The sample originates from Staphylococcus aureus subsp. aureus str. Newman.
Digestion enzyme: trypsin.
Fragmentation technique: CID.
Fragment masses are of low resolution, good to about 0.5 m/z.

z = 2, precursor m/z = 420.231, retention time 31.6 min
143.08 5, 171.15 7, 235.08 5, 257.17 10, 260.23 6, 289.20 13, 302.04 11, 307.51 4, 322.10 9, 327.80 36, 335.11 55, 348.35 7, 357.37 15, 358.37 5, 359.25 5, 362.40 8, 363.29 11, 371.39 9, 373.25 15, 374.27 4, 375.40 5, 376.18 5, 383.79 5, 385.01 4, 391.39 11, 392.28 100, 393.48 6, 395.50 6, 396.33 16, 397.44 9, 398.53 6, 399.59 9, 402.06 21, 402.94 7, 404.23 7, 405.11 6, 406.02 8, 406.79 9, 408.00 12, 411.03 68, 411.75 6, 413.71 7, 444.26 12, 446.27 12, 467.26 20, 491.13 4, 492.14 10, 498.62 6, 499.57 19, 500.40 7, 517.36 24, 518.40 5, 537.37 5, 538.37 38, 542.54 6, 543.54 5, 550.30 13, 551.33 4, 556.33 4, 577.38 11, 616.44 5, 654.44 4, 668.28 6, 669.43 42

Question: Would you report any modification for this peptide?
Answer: Yes. To be listed: a heavy SILAC label on K9.

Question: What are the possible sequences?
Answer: GLMAAPSGK(+8) (near certain)

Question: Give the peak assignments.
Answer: 143.08 (a2); 171.15 (b2); 335.11 (y7++); 373.25 (b4); 374.27 (b4 isotope); 396.33 (y4); 411.03 (precursor-H2O++); 444.26 (b5); 467.26 (y5); 538.37 (y6); 669.43 (y7)